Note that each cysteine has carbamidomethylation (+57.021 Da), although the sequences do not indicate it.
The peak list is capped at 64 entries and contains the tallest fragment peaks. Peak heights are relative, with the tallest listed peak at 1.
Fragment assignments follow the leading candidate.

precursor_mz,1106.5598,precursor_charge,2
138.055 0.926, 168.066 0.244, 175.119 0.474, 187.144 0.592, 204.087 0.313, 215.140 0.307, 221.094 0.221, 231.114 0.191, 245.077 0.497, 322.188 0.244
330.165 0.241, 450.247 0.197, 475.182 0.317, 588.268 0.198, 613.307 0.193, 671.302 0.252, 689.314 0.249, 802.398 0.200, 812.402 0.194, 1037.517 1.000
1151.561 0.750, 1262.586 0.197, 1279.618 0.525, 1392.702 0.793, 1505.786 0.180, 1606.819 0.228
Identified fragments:
175.12,y1 +R
322.19,y2 +F
450.25,y3 +Q
613.31,y4 +Y
812.40,y6 +AQ
1037.52,y8 +PQ
1151.56,y9 +N
1279.62,y10 +Q
1392.70,y11 +L
1505.79,y12 +I
1606.82,y13 +T
215.14,b2 +TL
330.17,b3 +D
1262.59,y10-NH3
588.27,b5-H2O
689.31,b6-H2O
802.40,b7-H2O
187.14,a2
245.08,int DE
Ranked matches:
1. TLDEFTILQNPQAQYQFR: 0.99
Mods: none
Formula: C100H150N26O31
Bond coverage: 13 of 17
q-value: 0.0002
Species: Equus caballus
Precursor neutral mass: 2211.105 Da

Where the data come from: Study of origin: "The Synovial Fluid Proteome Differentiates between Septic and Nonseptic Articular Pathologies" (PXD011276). Organism of origin: Equus caballus. Experimental condition: material: synovial fluid; health: osteoarthritis; extract: ProteoMiner low-abundance protein enrichment, on-bead tryptic digest. Enzyme used for proteolysis: trypsin. Spectra were acquired on Q Exactive.